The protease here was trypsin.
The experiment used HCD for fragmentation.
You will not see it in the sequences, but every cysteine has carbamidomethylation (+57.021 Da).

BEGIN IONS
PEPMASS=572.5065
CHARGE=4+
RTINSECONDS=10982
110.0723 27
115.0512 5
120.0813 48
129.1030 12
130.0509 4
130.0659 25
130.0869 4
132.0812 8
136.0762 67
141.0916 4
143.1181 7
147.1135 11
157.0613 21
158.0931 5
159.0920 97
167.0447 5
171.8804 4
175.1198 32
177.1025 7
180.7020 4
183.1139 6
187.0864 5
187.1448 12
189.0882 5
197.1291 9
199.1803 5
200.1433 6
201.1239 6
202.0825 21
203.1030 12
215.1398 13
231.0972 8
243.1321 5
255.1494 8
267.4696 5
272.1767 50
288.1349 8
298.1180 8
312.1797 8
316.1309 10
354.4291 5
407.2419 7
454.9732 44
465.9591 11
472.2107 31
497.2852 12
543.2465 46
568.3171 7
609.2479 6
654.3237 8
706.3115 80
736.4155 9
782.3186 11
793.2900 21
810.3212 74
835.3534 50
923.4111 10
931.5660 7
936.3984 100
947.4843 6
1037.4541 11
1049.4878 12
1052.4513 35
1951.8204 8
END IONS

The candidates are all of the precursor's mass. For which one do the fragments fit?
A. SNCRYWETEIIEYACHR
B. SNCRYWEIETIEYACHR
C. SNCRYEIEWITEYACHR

Candidate C: SNCRYEIEWITEYACHR.

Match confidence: very high, 99%
Labelled peaks: 110.07 immonium H, 136.08 immonium Y, 158.09 y1-NH3, 159.09 immonium W, 175.12 y1, 187.14 int. IT-CO, 197.13 int. IT-H2O, 202.08 b2, 203.10 int. TE-CO, 215.14 int. IT, 231.10 int. TE, 288.13 int. EW-CO, 298.12 int. EW-H2O, 312.18 y2, 316.13 int. EW, 472.21 y3, 543.25 y4, 609.25 int. CRYE, 706.31 y5, 793.29 b6-NH3, 810.32 b6, 835.35 y6, 923.41 b7, 936.40 y7, 1049.49 y8, 1052.45 b8